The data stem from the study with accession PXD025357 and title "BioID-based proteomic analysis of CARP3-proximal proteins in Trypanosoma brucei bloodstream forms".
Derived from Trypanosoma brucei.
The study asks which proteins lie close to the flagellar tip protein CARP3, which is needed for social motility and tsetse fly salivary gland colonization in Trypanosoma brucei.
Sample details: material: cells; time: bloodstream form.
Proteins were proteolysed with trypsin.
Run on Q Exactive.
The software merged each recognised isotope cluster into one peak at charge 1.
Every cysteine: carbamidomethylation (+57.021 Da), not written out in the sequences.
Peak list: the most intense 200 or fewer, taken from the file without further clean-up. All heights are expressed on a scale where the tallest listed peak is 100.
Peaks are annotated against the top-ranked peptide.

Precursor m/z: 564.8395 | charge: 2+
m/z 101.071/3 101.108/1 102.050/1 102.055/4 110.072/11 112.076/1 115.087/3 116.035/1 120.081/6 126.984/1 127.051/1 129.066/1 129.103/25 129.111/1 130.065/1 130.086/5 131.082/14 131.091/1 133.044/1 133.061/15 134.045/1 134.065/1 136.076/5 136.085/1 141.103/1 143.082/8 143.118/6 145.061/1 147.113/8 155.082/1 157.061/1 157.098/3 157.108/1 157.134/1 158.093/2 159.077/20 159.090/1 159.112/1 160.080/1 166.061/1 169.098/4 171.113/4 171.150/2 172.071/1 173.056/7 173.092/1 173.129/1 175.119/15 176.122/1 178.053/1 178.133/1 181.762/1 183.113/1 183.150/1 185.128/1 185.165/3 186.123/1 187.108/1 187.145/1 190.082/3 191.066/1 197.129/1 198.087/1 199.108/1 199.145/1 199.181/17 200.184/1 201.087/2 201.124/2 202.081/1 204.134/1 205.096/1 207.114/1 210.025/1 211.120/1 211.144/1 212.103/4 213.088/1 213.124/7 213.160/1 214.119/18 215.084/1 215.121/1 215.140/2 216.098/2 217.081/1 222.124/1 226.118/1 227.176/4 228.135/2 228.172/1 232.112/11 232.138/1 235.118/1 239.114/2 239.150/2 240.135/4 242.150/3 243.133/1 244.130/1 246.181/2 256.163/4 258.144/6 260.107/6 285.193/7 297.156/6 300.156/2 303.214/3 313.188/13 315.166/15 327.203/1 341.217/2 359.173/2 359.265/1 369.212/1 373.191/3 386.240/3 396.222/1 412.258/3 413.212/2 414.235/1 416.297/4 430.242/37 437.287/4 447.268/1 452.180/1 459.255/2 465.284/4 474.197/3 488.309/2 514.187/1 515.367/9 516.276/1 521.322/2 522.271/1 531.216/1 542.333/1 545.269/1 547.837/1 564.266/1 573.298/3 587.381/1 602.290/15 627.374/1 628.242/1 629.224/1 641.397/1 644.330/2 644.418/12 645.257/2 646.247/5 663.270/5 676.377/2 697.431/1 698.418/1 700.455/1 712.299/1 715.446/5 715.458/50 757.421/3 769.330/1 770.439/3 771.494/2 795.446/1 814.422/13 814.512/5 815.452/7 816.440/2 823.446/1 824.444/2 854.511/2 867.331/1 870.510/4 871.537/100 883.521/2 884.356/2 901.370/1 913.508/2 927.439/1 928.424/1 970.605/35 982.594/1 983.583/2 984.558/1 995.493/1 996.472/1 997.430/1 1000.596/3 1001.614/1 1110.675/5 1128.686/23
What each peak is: 175.119 (y1 +R); 303.214 (y2 +K); 416.297 (y3 +L); 515.367 (y4 +V); 715.446 (y6 +AE); 814.512 (y7 +V); 871.537 (y8 +G); 970.605 (y9 +V); 521.322 (y10^2+ +A); 159.077 (b2 +SA); 258.144 (b3 +V); 315.166 (b4 +G); 414.235 (b5 +V); 157.108 (y1-H2O); 158.093 (y1-NH3); 697.431 (y6-H2O); 698.418 (y6-NH3); 854.511 (y8-NH3); 240.135 (b3-H2O); 297.156 (b4-H2O); 396.222 (b5-H2O); 131.082 (a2); 386.240 (a5); 228.135 (internal AVG); 300.156 (internal VAE); 327.203 (internal AVGV); 101.108 (imm K); 102.055 (imm E); 160.080 (b2 iso1); 176.122 (y1 iso1)
Peptide: SAVGVAEVLKR, 0.99
PTMs: none; Backbone bonds with an ion: 9 of 10; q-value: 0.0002; Neutral mass: 1127.664 Da